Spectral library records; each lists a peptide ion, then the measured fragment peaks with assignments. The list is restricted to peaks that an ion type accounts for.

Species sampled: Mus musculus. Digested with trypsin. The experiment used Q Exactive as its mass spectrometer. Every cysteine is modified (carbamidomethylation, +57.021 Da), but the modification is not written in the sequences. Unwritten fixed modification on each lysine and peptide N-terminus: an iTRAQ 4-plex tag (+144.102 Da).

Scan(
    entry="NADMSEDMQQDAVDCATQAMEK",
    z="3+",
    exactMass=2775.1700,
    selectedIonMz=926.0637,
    Mz=np.array([101.071,104.053,133.043,145.109,159.077,187.071,212.103,219.080,227.066,230.114,232.075,244.093,245.077,247.075,257.125,259.152,260.106,276.065,283.140,286.140,291.215,301.151,315.112,315.130,330.189,332.109,333.123,347.102,372.151,375.133,402.247,420.258,445.216,448.148,503.192,548.262,551.299,576.257,622.336,635.294,645.279,663.290,732.383,733.369,750.394,764.337,774.322,792.332,851.442,889.349,907.359,922.480,1010.406,1020.388,1038.400,1082.509,1138.459,1148.447,1166.458,1179.524,1197.536,1296.608,1409.544,1480.578]),
    y=np.array([62,102,32,92,26,25,29,55,72,43,33,100,24,31,35,99,57,80,27,24,449,58,25,64,71,55,23,40,49,35,125,275,660,24,19,49,325,337,348,28,124,168,43,113,94,35,77,194,187,83,999,88,32,27,197,87,19,19,109,25,141,36,36,19]),
    assignment=["immonium Q","immonium M","immonium C(cam)","whole tag","AD-CO internal","AD internal","TQ-H2O internal","MS internal","ED-H2O internal","TQ internal","CA internal","QD internal","ED internal","DM internal","QQ internal","b1","MQ internal","DC internal","ATQ-H2O internal","DAV internal","y1","ATQ internal","CAT-H2O internal","QDA internal","b2","SED internal","CAT internal","DCA internal","QQD internal","DMQ internal","y2-H2O","y2","b3","DCAT internal","DMQQ internal","a4","y3","b4","y4","a5","b5-H2O","b5","y5-H2O","y5-NH3","y5","a6","b6-H2O","b6","y6","b7-H2O","b7","y7","a8","b8-H2O","b8","y8","a9","b9-H2O","b9","y9-H2O","y9","y10","b11","b12"]
)
Estimated confidence: very high, 99%

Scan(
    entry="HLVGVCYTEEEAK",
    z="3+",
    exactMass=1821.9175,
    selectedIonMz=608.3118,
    Mz=np.array([102.055,110.071,133.043,136.076,145.108,203.103,213.087,231.098,237.124,241.082,247.108,254.173,259.093,265.118,276.175,282.168,291.215,296.106,317.128,324.101,325.709,342.129,360.141,362.252,367.258,395.252,405.724,407.138,425.149,466.326,473.285,491.295,494.321,528.776,551.343,602.328,620.338,622.417,650.412,731.371,749.381,782.448,810.443,832.419,850.429,945.512,973.507,995.481,1013.490,1056.545]),
    y=np.array([89,54,454,855,160,111,79,165,55,133,64,33,76,59,62,375,835,184,37,60,36,28,44,999,67,469,86,192,61,80,280,422,449,36,907,240,501,180,638,174,301,70,195,43,258,27,28,28,71,34]),
    assignment=["immonium E","immonium H","immonium C(cam)","immonium Y","whole tag","TE-CO internal","TE-H2O internal","TE internal","YT-CO internal","EE-H2O internal","YT-H2O internal","a1","EE internal","YT internal","b4++","b1","y1","CY-CO internal","GVC internal","CY internal","b5++","TEE-H2O internal","TEE internal","y2","a2","b2","b6++","CYT-H2O internal","CYT internal","a3","y3-H2O","y3","b3","b8-H2O++","b4","y4-H2O","y4","a5","b5","y5-H2O","y5","a6","b6","y6-H2O","y6","a7","b7","y7-H2O","y7","b8-H2O"]
)
Estimated confidence: very high, 99%

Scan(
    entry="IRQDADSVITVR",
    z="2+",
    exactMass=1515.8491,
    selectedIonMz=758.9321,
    Mz=np.array([112.087,145.109,158.092,173.128,175.119,201.124,215.139,230.198,257.161,258.194,274.187,358.209,375.234,414.294,422.225,456.736,465.741,488.319,506.270,515.276,613.336,640.352,657.380,674.420,711.393,728.417,749.924,750.421,789.449,826.416,843.444,860.484,912.464,930.476,975.510,1001.550,1011.533,1012.519,1029.545,1086.547,1103.567,1114.636,1142.631,1242.643]),
    y=np.array([102,603,199,186,999,125,71,86,140,118,76,84,80,187,183,99,367,79,145,110,124,154,308,635,55,73,69,320,85,125,539,370,143,270,125,295,62,73,267,67,155,135,77,92]),
    assignment=["immonium R-NH3","whole tag","y1-NH3","TV-CO internal","y1","TV internal","IT internal","a1","y2-NH3","b1","y2","y3-NH3","y3","b2","b6++","b7-H2O++","b7++","y4","b8-H2O++","b8++","b10-H2O++","b4-NH3","b4","y6","b5-NH3","b5","precursor-H2O++","precursor-NH3++","y7","b6-NH3","b6","y8","b7-H2O","b7","y9","a8","b8-H2O","b8-NH3","b8","y10-NH3","y10","a9","b9","y11-NH3"]
)
Estimated confidence: very high, 99%